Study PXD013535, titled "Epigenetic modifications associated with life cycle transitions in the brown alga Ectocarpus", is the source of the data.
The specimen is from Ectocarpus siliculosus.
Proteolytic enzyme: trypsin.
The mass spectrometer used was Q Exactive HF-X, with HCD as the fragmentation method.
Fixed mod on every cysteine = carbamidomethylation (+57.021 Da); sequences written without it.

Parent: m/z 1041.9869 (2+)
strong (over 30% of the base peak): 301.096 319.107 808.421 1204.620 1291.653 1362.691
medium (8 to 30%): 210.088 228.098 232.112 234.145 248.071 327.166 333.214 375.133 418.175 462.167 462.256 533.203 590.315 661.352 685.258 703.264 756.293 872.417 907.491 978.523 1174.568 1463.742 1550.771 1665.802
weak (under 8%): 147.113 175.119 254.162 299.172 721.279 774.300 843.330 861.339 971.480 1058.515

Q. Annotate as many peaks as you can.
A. 147.113 = y(1); 234.145 = y(2); 333.214 = y(3); 462.256 = y(4); 590.315 = y(5); 661.352 = y(6); 808.421 = y(7); 907.491 = y(8); 978.523 = y(9); 1204.620 = y(11); 1291.653 = y(12); 1362.691 = y(13); 1463.742 = y(14); 1550.771 = y(15); 1665.802 = y(16); 319.107 = b(3); 418.175 = b(4); 533.203 = b(5); 721.279 = b(7); 301.096 = b(3)-18; 861.339 = b(9)-18; 248.071 = int. SC; 375.133 = int. CVD; 462.167 = int. SCVD

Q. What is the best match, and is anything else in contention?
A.
#1 ASCVDSTASPEAVFAQEVSK | 0.99

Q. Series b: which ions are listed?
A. b3, b4, b5 and b7.

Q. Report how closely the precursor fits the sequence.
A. Using the theoretical m/z of 1041.9861, one obtains an error of +0.8 ppm.

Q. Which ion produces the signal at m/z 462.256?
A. m/z 462.256 is assigned as y(4), that is, the last 4 residues (EVSK), charge 1+.